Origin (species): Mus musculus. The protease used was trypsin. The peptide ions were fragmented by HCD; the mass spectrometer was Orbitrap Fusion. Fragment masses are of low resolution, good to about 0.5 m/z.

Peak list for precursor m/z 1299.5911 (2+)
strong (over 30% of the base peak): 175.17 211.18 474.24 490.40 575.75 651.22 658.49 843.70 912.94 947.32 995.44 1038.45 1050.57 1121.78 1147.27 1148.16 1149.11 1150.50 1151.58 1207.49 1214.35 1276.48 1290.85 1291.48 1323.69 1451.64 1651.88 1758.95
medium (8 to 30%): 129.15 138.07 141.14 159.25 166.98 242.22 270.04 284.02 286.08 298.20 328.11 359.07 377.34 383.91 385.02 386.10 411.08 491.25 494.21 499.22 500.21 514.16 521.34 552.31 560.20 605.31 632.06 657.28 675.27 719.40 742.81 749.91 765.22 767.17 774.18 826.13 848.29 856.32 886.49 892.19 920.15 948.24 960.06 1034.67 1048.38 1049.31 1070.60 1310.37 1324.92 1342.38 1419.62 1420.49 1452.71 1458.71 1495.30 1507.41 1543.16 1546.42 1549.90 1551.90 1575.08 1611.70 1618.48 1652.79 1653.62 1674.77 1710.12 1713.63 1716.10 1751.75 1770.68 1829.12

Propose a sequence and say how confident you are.
#1 KTEDSASEVTVEDSGESLEDLMAR (0.99)

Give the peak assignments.
175.17 [y1] | 359.07 [b3] | 377.34 [y3] | 474.24 [b4] | 490.40 [y4] | 491.25 [y4+i] | 605.31 [y5] | 632.06 [b6] | 719.40 [b7] | 848.29 [b8] | 947.32 [b9] | 948.24 [b9+i] | 1048.38 [b10] | 1147.27 [b11] | 1148.16 [b11+i] | 1207.49 [y11] | 1276.48 [b12] | 1290.85 [precursor-H2O²⁺] | 1291.48 [precursor-NH3²⁺] | 1451.64 [y13] | 1452.71 [y13+i] | 1651.88 [y15] | 1652.79 [y15+i] | 1751.75 [b17]

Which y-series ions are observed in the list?
y1, y3, y4, y5, y11, y13 and y15.

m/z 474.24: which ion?
The signal at m/z 474.24 is annotated b4: the first 4 residues (KTED), charge 1+.